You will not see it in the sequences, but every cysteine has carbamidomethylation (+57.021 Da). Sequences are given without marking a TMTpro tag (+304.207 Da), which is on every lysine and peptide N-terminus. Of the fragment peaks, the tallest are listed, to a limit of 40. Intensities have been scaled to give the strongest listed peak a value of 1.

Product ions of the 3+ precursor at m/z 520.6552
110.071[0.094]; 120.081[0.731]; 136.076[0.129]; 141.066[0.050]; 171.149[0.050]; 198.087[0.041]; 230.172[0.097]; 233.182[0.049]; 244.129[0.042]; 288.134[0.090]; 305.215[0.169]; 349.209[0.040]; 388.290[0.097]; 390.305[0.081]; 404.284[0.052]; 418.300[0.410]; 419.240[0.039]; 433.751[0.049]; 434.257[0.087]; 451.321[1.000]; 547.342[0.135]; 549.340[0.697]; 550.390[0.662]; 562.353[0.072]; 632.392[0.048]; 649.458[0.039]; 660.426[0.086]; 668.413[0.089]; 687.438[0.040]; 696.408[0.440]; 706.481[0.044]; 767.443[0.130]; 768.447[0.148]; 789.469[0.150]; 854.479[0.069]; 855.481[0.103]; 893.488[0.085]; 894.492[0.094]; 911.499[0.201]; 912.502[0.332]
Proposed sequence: LMFASGVVK
Probability: 0.99
Other candidates: none
Mods: only the fixed ones; Formula: C60[13C]14H124N12[15N]4O17S; Calculated monoisotopic mass: 1558.9402 Da; Mass error: +2.3 ppm; Share of listed intensity explained: 71%; From protein: Lipase maturation factor 2 (LMF2, Q9BU23); Protein's organism: Homo sapiens; Precursor neutral mass: 1558.944 Da; Stretches of unproven order: none
Fragment matches: immonium F at 120.08, int. SGV at 244.13, cleaved tag at 305.22, a1 at 390.31, b1 at 418.30, y1 at 451.32, b2 at 549.34, y2 at 550.39, y3 at 649.46, a3 at 668.41, b3 at 696.41, y4 at 706.48, b4 at 767.44, b5 at 854.48, b6-H2O at 893.49, b6-H2O iso1 at 894.49, b6 at 911.50

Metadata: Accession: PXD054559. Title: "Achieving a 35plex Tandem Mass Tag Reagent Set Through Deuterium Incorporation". Taxonomy: Homo sapiens. Conditions of this sample: material: cells. Proteins were subjected to digestion with trypsin. Fragmentation technique: HCD.